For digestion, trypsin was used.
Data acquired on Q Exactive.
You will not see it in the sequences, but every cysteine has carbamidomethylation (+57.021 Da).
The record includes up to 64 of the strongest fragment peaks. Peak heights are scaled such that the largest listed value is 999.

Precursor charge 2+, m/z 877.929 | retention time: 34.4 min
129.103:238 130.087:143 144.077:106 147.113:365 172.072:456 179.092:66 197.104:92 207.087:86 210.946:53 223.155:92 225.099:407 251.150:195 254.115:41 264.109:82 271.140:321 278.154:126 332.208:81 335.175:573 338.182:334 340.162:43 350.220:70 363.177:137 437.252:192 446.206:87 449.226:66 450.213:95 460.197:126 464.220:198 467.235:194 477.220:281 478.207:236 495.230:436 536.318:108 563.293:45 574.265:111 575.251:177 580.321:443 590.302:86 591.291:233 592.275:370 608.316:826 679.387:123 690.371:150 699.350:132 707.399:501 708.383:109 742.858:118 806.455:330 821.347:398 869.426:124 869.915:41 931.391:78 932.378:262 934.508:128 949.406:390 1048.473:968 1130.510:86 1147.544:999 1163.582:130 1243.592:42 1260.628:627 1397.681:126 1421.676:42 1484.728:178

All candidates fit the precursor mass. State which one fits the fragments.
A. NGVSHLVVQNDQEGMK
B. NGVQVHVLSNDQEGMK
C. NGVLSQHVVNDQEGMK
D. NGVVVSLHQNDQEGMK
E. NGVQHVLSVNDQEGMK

The answer is NGVSHLVVQNDQEGMK, option A. Counting the matched b and y ions gives 21 for A, 12 for B, 12 for C, 14 for D and 12 for E.

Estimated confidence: confident, 99%
Fragment annotation: 1147.544 -> y10 | 1048.473 -> y9 | 608.316 -> b6 | 1260.628 -> y11 | 335.175 -> y3 | 172.072 -> b2 | 580.321 -> a6 | 495.230 -> b5 | 225.099 -> internal-SH | 821.347 -> y7 | 949.406 -> y8 | 592.275 -> y5 | 147.113 -> y1 | 338.182 -> internal-SHL | 806.455 -> b8 | 271.140 -> b3 | 477.220 -> b5-18 | 932.378 -> y8-17 | 129.103 -> y1-18 | 478.207 -> b5-17 | 591.291 -> b6-17 | 464.220 -> y4 | 251.150 -> internal-HL | 467.235 -> a5 | 437.252 -> internal-VSHL | 1484.728 -> y13 | 575.251 -> y5-17 | 130.087 -> y1-17 | 699.350 -> y12^2+ | 1163.582 -> b11 | 934.508 -> b9 | 1397.681 -> y12 | 278.154 -> y2 | 869.426 -> precursor-17^2+ | 742.858 -> y13^2+ | 144.077 -> a2 | 197.104 -> internal-SH-28 | 223.155 -> internal-HL-28 | 446.206 -> y4-18 | 1130.510 -> y10-17 | 590.302 -> b6-18 | 207.087 -> internal-SH-18 | 931.391 -> y8-18 | 350.220 -> internal-HLV | 340.162 -> b4-18 | 1243.592 -> y11-17 | 254.115 -> b3-17